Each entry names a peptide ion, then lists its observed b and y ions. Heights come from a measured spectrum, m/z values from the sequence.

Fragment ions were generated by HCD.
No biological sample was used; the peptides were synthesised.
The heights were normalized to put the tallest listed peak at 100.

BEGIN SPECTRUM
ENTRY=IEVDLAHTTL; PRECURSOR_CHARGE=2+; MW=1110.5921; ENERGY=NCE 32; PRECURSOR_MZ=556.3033
Mass RelativeIntensity label
132.102 10 y1
233.150 2 y2
243.134 100 b2
328.192 4 y6^2
334.197 2 y3
342.202 2 b3
435.240 3 y8^2
457.229 3 b4
471.256 36 y4
542.293 16 y5
655.377 13 y6
770.404 30 y7
869.473 53 y8
980.505 14 b9
998.515 26 y9
END SPECTRUM

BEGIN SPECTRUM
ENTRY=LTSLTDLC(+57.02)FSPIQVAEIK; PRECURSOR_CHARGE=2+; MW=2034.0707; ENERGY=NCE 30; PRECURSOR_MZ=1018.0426
Mass RelativeIntensity label
147.113 17 y1
215.139 24 b2
260.197 24 y2
302.171 28 b3
389.239 6 y3
460.277 44 y4
559.345 26 y5
631.330 24 b6
687.404 25 y6
744.414 6 b7
897.540 92 y8
984.572 83 y9
1131.641 76 y10
1291.672 100 y11
1404.755 38 y12
1519.782 40 y13
1620.830 22 y14
END SPECTRUM

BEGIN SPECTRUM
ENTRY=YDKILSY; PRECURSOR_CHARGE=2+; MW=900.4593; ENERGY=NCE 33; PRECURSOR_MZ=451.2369
Mass RelativeIntensity label
182.081 100 y1
269.113 51 y2
279.098 9 b2
382.197 4 y3
407.193 15 b3
520.277 38 b4
623.376 15 y5
633.361 13 b5
720.393 12 b6
738.403 20 y6
END SPECTRUM

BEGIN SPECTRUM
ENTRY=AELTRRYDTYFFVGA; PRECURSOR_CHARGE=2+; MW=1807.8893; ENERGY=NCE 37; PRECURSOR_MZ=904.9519
Mass RelativeIntensity label
147.076 9 y2
201.087 21 b2
246.145 8 y3
314.171 4 b3
503.259 100 b8^2
553.783 12 b9^2
635.315 14 b10^2
708.849 27 b11^2
782.383 29 b12^2
804.912 11 y13^2
831.917 8 b13^2
860.428 5 b14^2
869.433 25 y14^2
1005.511 6 b8
END SPECTRUM

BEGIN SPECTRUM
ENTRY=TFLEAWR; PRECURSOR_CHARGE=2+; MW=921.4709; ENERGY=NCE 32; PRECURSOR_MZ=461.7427
Mass RelativeIntensity label
175.119 11 y1
249.123 25 b2
361.198 4 y2
362.207 2 b3
432.235 26 y3
561.278 43 y4
562.287 10 b5
674.362 100 y5
821.430 7 y6
END SPECTRUM